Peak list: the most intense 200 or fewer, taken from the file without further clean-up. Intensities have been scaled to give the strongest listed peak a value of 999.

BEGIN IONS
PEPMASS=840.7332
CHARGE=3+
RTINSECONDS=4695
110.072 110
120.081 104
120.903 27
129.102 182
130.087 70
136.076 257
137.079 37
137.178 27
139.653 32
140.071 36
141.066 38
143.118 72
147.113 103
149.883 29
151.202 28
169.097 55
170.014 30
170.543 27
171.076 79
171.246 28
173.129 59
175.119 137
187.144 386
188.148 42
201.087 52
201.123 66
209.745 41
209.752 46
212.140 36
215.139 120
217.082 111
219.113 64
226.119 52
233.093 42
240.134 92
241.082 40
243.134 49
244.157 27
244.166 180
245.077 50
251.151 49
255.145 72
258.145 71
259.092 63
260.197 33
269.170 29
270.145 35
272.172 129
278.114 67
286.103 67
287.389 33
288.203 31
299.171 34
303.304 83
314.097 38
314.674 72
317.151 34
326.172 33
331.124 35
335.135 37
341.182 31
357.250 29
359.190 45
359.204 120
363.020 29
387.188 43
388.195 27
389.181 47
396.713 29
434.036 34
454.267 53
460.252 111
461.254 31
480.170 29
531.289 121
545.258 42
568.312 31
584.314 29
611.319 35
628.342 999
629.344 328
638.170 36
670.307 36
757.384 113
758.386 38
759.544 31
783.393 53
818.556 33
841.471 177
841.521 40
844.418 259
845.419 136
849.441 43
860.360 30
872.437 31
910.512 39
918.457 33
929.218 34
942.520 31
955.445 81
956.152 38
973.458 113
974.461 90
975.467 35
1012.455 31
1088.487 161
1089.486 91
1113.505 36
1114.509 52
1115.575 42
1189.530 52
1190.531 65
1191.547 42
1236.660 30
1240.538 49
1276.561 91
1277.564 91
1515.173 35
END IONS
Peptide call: TIGSLEAEADSGLSTDESEPATSPR 0.90
PTMs: none
Elemental formula: C102H166N28O46
Calculated mass: 2519.1511 Da
Mass error: +10.6 ppm
Matched intensity: 60%
Backbone bonds with an ion: 15 of 24
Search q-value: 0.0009
Organism: Mus musculus
Neutral mass: 2519.178 Da
Interpreted peaks:
628.34 y(6)
187.14 a(2)
629.34 y(6) isotope
844.42 y(8)
244.17 a(3)
1088.49 y(10)
175.12 y(1)
845.42 y(8) isotope
272.17 y(2)
531.29 y(5)
215.14 b(2)
359.20 y(3)
973.46 y(9)
757.38 y(7)
217.08 int(TD)
460.25 y(4)
240.13 int(IGS-H2O)
1089.49 y(10) isotope
1276.56 y(12)
1277.56 y(12) isotope
974.46 y(9) isotope
955.45 y(9)-H2O
314.67 y(6)++
255.15 y(2)-NH3
258.15 int(IGS)
201.12 int(SL)
1190.53 y(11) isotope
173.13 int(SL-CO)
169.10 int(PA)
783.39 b(8)-H2O
454.27 b(5)-H2O
1189.53 y(11)
201.09 int(EA)
245.08 int(DE)
243.13 int(LE)
359.19 b(4)
387.19 int(GSLE)
188.15 a(2) isotope
758.39 y(7) isotope
1113.51 b(12)-H2O
331.12 int(ADSG)
611.32 y(6)-NH3
270.15 int(PAT)
975.47 y(9) 2nd isotope
872.44 b(9)
341.18 b(4)-H2O
461.25 y(4) isotope

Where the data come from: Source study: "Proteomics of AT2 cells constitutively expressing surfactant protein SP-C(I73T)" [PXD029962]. Material from Mus musculus was analysed. Conditions of this sample: strain: C57BL/6J; material: isolated lung alveolar type 2 cells; genotype: wild type (WT/CreERT). Cleavage enzyme: trypsin. Fragment spectra were generated by HCD and measured on Q Exactive HF.